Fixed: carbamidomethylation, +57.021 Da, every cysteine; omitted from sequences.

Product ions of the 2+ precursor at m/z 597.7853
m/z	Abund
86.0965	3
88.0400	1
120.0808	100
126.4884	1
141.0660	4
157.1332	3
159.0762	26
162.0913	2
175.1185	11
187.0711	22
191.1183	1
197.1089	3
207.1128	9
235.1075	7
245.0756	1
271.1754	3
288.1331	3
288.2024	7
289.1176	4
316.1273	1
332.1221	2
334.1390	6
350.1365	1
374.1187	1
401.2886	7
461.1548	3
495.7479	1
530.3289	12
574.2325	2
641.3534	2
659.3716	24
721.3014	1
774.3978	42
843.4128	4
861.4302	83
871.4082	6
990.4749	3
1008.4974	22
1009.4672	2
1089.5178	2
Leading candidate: DAFSDEEIIR (prob. 99%)
Modified residues: none
Intensity explained: 91%
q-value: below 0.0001
Protein: HMA domain-containing protein (SMACR_08246, A0A8S8ZQ87)
Residues: 56-65
Taxon: Sordaria macrospora
Neutral mass: 1193.556 Da
Order not fixed by the main ion series: D1-A2
Peak assignments: 175.1185 = y1, 288.2024 = y2, 401.2886 = y3, 530.3289 = y4, 659.3716 = y5, 774.3978 = y6, 861.4302 = y7, 1008.4974 = y8, 187.0711 = b2, 334.1390 = b3, 271.1754 = y2-NH3, 843.4128 = y7-H2O, 495.7479 = y8-H2O^2, 316.1273 = b3-H2O, 88.0400 = a1, 159.0762 = a2, 207.1128 = int FS-CO, 235.1075 = int FS, 245.0756 = int DE, 332.1221 = int FSD-H2O, 350.1365 = int FSD, 374.1187 = int DEE, 86.0965 = imm(L/I), 120.0808 = imm(F)

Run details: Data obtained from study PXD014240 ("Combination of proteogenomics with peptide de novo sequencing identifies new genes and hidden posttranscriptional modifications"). Sample from Sordaria macrospora. Experimental condition: strain: R19027 (wild type); genotype: wild type; genome: PRJNA391581; material: mycelium; time: 7 days; medium: BMM liquid medium; method: trypsin digestion, pH 8. The proteins underwent trypsin digestion.